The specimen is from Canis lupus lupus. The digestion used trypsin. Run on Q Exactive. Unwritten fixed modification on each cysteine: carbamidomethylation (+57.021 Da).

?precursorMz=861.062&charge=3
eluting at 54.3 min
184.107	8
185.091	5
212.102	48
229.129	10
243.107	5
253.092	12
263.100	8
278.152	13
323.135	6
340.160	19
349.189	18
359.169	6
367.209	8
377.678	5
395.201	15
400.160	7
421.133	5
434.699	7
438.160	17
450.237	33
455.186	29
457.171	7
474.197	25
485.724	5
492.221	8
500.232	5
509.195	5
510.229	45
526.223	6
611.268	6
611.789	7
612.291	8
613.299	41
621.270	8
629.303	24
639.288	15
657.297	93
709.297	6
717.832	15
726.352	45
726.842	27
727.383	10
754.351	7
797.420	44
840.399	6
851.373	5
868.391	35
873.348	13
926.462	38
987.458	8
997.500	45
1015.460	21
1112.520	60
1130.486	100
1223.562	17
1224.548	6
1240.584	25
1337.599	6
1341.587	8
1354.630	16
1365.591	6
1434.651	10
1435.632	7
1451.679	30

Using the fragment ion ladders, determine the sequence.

The precursor ion at m/z 861.062 carries charge 3+, so its neutral mass is 2580.164 Da.

The y series is read from the C-terminus and starts from water plus a proton (19.018):
y2 278.152: +259.134 = tentatively K + M, order unknown
y3 349.189: +71.037 = A
y4 450.237: +101.048 = T
y5 613.299: +163.062 = Y
y7 797.420: +184.121 = tentatively A + L/I, order unknown
y8 926.462: +129.042 = E
y9 997.500: +71.038 = A
y10 1112.520: +115.020 = D
y11 1240.584: +128.064 = Q
y12 1354.630: +114.046 = N
y13 1451.679: +97.049 = P
MH+ exceeds the last y ion by 1129.49, corresponding to residues left unassigned

With a proton (1.007) as the starting point, the b ladder from the N-terminus reads:
b? 395.201: +394.194 = residues left unassigned
b? 510.229: +115.028 = D
b? 657.297: +147.068 = F
b? 754.351: +97.054 = P
b? 868.391: +114.040 = N
b? 1015.460: +147.069 = F
b? 1130.486: +115.026 = D
b? 1341.587: +211.101 = tentatively N + P, order unknown

Sequence with mass gaps: <394.194>DFPNFDPNQDAE<184.121>YTA<259.134>.

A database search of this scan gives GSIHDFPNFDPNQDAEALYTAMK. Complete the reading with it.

394.194 Da is GSIH, whose residues add up to 394.196.
184.121 Da is AL, whose residues add up to 184.121.
259.134 Da is MK, whose residues add up to 259.135.
The peptide's calculated mass is 2580.159 Da.

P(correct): 99%
Fragment assignments: 184.107 int. PN-CO | 212.102 int. PN | 243.107 int. NQ | 253.092 int. HD | 263.100 int. DF | 278.152 y(2) | 340.160 int. PNQ | 349.189 y(3) | 359.169 int. FPN | 367.209 a(4) | 377.678 b(7) 2+ | 395.201 b(4) | 400.160 int. HDF | 434.699 b(8) 2+ | 450.237 y(4) | 455.186 int. DPNQ | 474.197 int. DFPN | 492.221 b(5)-H2O | 510.229 b(5) | 526.223 int. PNQDA | 611.789 y(11)-H2O 2+ | 612.291 y(11)-H2O 2+ isotope | 613.299 y(5) | 629.303 a(6) | 639.288 b(6)-H2O | 657.297 b(6) | 717.832 y(13)-NH3 2+ | 726.352 a(7) | 754.351 b(7) | 797.420 y(7) | 840.399 a(8) | 851.373 b(8)-NH3 | 868.391 b(8) | 926.462 y(8) | 987.458 a(9) | 997.500 y(9) | 1015.460 b(9) | 1112.520 y(10) | 1130.486 b(10) | 1223.562 y(11)-NH3 | 1240.584 y(11) | 1337.599 y(12)-NH3 | 1341.587 b(12) | 1354.630 y(12) | 1434.651 y(13)-NH3 | 1451.679 y(13)